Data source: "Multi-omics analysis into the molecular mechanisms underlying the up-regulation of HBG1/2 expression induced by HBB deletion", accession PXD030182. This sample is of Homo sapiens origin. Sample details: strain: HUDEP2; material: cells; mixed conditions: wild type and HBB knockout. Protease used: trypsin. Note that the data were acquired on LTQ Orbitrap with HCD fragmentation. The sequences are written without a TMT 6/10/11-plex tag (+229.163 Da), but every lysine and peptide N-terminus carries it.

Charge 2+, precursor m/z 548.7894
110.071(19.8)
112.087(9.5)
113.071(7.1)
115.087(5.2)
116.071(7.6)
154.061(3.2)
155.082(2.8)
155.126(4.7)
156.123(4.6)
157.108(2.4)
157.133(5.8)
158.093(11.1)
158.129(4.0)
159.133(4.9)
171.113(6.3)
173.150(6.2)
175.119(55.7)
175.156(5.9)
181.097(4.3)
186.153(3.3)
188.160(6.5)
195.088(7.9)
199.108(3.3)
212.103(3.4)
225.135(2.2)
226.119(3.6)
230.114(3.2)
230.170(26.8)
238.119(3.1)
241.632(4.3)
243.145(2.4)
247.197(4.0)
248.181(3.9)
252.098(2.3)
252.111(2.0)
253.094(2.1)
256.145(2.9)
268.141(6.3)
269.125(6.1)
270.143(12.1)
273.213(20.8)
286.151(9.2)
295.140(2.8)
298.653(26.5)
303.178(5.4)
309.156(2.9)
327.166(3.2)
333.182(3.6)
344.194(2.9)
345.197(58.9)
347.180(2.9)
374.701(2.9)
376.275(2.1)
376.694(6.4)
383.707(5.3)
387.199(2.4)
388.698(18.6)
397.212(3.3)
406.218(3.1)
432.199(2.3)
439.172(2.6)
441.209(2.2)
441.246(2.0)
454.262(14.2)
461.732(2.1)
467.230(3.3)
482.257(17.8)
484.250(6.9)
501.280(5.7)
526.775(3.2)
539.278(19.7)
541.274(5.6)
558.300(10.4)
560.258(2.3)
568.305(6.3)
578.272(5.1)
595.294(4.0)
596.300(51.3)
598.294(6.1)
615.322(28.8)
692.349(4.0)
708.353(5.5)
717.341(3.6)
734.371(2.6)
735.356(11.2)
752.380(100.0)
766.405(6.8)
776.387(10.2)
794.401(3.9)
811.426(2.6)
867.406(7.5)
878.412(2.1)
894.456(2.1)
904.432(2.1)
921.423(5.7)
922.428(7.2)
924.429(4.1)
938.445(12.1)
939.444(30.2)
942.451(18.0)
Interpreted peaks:
  175.119 y1 +R
  303.178 y2 +Q
  501.280 y4 +PT
  558.300 y5 +G
  615.322 y6 +G
  752.380 y7 +H
  376.694 y7²⁺
  345.197 b1 +D
  482.257 b2 +H
  539.278 b3 +G
  596.300 b4 +G
  298.653 b4²⁺
  347.180 b5²⁺ +P
  794.401 b6 +T
  461.732 b7²⁺ +Q
  157.108 y1-H2O
  158.093 y1-NH3
  286.151 y2-NH3
  387.199 y3-NH3
  484.250 y4-NH3
  541.274 y5-NH3
  598.294 y6-NH3
  734.371 y7-H2O
  735.356 y7-NH3
  776.387 b6-H2O
  388.698 b6-H2O²⁺
  454.262 a2
  568.305 a4
  766.405 a6
  155.082 internal GP
  171.113 internal PT-CO
  181.097 internal PT-H2O
  195.088 internal HG
  199.108 internal PT
  212.103 internal GGP
  230.114 internal TQ
  252.111 internal HGG
  309.156 internal PTQ-H2O
  327.166 internal PTQ
  110.071 imm(H)
  112.087 imm(R-NH3)
  230.170 cleaved tag
First choice: DHGGPTQR - very high, 99%
Modified residues: only the fixed ones | Calculated monoisotopic mass: 1095.5624 Da | Cleavages seen: 7 of 7 | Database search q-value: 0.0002 | Protein's organism: Homo sapiens | Residues whose order the peaks leave open: none